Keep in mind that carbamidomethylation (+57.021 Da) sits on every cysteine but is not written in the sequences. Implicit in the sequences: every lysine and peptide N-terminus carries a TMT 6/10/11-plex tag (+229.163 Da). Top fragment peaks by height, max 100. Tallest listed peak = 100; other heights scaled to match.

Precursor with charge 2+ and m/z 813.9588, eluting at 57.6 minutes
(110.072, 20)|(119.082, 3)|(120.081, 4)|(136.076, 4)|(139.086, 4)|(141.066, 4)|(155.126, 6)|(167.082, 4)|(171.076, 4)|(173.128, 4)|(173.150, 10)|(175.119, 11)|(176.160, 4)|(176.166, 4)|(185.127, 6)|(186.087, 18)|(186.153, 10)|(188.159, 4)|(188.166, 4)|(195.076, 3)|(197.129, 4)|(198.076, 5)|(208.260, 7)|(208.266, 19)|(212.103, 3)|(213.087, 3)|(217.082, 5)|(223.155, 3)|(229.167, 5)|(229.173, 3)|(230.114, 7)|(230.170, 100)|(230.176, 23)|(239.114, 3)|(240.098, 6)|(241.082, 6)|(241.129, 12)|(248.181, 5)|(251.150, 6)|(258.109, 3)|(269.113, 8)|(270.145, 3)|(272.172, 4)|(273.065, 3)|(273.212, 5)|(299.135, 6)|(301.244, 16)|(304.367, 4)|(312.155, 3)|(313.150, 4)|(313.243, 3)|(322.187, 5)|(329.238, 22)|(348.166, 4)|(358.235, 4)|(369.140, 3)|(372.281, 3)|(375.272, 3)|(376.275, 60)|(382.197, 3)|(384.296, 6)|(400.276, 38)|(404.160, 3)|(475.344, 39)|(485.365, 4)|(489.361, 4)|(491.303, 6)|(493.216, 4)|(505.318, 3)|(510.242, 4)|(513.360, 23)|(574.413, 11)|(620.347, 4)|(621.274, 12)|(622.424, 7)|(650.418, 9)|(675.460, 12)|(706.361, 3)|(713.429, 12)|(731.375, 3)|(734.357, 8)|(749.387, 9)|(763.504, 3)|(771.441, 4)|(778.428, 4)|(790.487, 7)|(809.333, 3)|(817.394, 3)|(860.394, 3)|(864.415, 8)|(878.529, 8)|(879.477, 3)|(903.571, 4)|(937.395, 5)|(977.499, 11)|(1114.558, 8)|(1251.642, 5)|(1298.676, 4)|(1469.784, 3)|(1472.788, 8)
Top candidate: VALHLDEEDK
Match confidence: almost certain
Modifications: only the fixed ones
Chemical formula: C66[13C]8H121N15[15N]2O23
Cleavages seen: 9 of 9
Species: Homo sapiens
Observed mass: 1625.903 Da
Fragment annotation: 376.275 (y1), 491.303 (y2), 620.347 (y3), 749.387 (y4), 864.415 (y5), 977.499 (y6), 1114.558 (y7), 1298.676 (y9), 329.238 (b1), 400.276 (b2), 513.360 (b3), 650.418 (b4), 763.504 (b5), 878.529 (b6), 1251.642 (b9), 731.375 (y4-H2O), 301.244 (a1), 372.281 (a2), 485.365 (a3), 622.424 (a4), 322.187 (int. ALH), 110.072 (imm(H)), 230.170 (whole tag)

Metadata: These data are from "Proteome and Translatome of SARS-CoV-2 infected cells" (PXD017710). Organism(s): Homo sapiens. Conditions of this sample: run type: fraction series; material: cells; fraction: 2. Proteins were subjected to digestion with trypsin. How were the spectra acquired? On Q Exactive HF, using HCD.